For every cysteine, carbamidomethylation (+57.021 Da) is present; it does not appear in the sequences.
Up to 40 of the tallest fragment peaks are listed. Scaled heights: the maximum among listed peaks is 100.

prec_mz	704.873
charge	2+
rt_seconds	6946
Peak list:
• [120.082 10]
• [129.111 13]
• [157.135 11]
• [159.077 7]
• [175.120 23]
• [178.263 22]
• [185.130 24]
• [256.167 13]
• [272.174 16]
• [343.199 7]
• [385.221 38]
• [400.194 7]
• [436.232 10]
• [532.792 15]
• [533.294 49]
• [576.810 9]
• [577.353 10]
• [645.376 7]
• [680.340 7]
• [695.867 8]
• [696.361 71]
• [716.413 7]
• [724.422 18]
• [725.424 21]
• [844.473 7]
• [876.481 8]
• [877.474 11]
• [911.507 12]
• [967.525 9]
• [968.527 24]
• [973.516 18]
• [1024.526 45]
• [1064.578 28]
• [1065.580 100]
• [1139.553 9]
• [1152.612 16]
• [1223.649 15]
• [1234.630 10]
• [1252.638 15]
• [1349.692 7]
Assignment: RLDFLAQEFNR - secure
Modifications: none; Elemental formula: C63H97N19O18; Monoisotopic mass: 1407.7259 Da; Protein: Hypothetical conserved protein (RHE_CH01447, Q2KA86); Position in protein: 249-259; Precursor neutral mass: 1407.731 Da
Fragment annotation:
F immonium	120.08
y1	175.12
b3	385.22
y3	436.23
b5	645.38
parent-H2O(2+)	695.87
parent-NH3(2+)	696.36
b6	716.41
b7	844.47
b8	973.52
y8	1024.53
y9	1139.55
b10	1234.63
y10	1252.64

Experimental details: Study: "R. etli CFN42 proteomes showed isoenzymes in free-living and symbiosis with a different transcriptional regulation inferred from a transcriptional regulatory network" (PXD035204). The origin of the sample is Rhizobium etli CFN 42. Conditions of this sample: strain: CFN42; material: bacteroids from root nodules; setting: symbiosis with Phaseolus vulgaris; time: 18 days post-inoculation. enzyme=trypsin. Instrument: LTQ (fragmentation by HCD).